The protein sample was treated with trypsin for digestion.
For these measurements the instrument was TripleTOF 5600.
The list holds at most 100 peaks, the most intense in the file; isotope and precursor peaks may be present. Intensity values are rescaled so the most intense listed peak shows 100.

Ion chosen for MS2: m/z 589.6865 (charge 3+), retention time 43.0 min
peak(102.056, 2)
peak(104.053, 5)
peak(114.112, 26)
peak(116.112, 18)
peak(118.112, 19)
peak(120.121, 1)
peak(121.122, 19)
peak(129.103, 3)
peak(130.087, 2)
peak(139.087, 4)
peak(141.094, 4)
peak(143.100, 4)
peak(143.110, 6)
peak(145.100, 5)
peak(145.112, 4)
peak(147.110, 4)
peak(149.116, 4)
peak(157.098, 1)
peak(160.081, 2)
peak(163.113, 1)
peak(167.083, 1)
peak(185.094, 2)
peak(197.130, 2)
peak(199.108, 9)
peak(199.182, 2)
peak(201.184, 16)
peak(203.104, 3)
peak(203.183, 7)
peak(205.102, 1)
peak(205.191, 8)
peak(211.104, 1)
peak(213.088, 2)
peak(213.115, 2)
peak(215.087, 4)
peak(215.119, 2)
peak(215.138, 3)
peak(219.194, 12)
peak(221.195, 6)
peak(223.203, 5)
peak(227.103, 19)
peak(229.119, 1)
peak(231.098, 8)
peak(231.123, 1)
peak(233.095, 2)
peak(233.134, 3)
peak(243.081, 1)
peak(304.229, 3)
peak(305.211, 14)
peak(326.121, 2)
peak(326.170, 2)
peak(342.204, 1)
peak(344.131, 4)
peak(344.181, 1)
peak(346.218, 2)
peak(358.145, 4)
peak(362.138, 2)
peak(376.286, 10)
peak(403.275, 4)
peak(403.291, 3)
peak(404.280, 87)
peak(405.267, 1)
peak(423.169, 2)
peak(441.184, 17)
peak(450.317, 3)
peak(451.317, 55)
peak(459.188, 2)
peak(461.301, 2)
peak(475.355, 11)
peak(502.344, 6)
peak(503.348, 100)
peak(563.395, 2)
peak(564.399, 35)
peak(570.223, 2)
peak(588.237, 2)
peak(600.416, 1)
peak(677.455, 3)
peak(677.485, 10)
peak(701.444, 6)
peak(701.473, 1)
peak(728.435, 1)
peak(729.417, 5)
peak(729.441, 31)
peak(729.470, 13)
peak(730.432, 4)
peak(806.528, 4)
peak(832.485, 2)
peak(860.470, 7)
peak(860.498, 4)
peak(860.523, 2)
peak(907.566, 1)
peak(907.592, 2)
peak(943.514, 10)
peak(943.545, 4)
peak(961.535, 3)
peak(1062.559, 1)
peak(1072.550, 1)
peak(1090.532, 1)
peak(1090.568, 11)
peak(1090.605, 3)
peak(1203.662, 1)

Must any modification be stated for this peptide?
Yes. What should be reported: an iTRAQ 8-plex tag on the N-terminus and an iTRAQ 8-plex tag on K10.

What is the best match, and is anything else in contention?
#1 [+304.2054]-VVPEMTELLK[+304.2054]: 99%

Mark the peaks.
102.056 = Imm-E, 104.053 = Imm-M, 114.112 = reporter ion, 116.112 = reporter ion, 118.112 = reporter ion, 120.121 = reporter ion, 121.122 = reporter ion, 197.130 = internal-VP, 199.108 = internal-PE-CO, 205.102 = internal-MT-CO, 213.088 = internal-TE-H2O, 227.103 = internal-PE, 231.098 = internal-TE, 233.095 = internal-MT, 305.211 = tag ion, 326.170 = internal-VPE, 344.181 = internal-TEL, 362.138 = internal-EMT, 376.286 = a1, 404.280 = b1, 451.317 = y1, 459.188 = internal-PEMT, 475.355 = a2, 503.348 = b2, 564.399 = y2, 677.485 = y3, 701.444 = a4, 729.441 = b4, 806.528 = y4, 832.485 = a5, 860.470 = b5, 907.566 = y5, 943.514 = b6-H2O, 961.535 = b6, 1072.550 = b7-H2O, 1090.568 = b7, 1203.662 = b8

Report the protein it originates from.
Electron transfer flavoprotein subunit alpha, mitochondrial (ETFA, A0ABI7Y222), residues 407 to 416.

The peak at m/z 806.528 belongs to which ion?
The ion observed at m/z 806.528 is y4. It represents the last 4 residues (ELLK), charge 1+.